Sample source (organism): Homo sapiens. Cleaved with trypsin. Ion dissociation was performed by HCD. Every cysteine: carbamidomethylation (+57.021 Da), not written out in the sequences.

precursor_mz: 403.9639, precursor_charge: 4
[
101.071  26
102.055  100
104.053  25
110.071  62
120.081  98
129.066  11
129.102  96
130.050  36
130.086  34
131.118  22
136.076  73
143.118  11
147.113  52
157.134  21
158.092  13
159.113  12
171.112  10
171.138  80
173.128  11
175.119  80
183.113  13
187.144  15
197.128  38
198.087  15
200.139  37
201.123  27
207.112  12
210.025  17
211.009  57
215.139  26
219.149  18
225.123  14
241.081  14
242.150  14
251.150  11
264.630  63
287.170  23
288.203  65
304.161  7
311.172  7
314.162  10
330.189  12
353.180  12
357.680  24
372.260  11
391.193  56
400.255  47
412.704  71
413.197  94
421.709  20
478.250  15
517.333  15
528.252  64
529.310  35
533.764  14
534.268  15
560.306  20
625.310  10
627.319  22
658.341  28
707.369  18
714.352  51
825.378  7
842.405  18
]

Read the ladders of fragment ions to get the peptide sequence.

The precursor at m/z 403.9639, charge 4+, has a neutral mass of 1611.826 Da.

For the y series, read from the C-terminus and start from water plus a proton (19.018):
y1 175.119: +156.101 = R
y2 304.161: +129.042 = E
y3 391.193: +87.032 = S
y4 528.252: +137.059 = H
y5 627.319: +99.067 = V
y6 714.352: +87.033 = S
y7 842.405: +128.053 = Q
Delta mass, final y ion to intact peptide (MH+): 770.43 = an unresolved gap

b series, read from the N-terminus, beginning at a proton (1.007):
b2 200.139: +199.132 = a gap that could be A + K
b3 287.170: +87.031 = S
b4 400.255: +113.085 = L/I
b6 658.341: +258.086 = tentatively E + E

The complement of y 842.405 lies 113.10 from b 658.341: L/I

Reading, N- to C-terminus: [199.132 Da]SL[258.086 Da]LQSVHSER (unresolved stretches are given as masses). Mass does not tell L from I, so L stands for either.

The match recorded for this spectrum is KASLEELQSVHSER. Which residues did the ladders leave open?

The gap of 199.132 is KA, calculated 199.132.
The gap of 258.086 is EE, calculated 258.085.
Whole peptide: calculated 1611.822 Da, measured 1611.826.

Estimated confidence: 99%
Fragment ions:
* 101.07 = imm(Q)
* 102.06 = imm(E)
* 110.07 = imm(H)
* 158.09 = y1-NH3+
* 173.13 = int SL-CO
* 175.12 = y1+
* 183.11 = b2-NH3+
* 200.14 = b2+
* 201.12 = int SL
* 242.15 = int LQ
* 264.63 = y4++
* 287.17 = b3+
* 304.16 = y2+
* 314.16 = y5++
* 357.68 = y6++
* 372.26 = a4+
* 391.19 = y3+
* 400.26 = b4+
* 412.70 = y7-H2O++
* 413.20 = y7-NH3++
* 421.71 = y7++
* 478.25 = y8++
* 528.25 = y4+
* 533.76 = y9-H2O++
* 534.27 = y9-H2O++ iso1
* 627.32 = y5+
* 658.34 = b6+
* 714.35 = y6+
* 825.38 = y7-NH3+
* 842.41 = y7+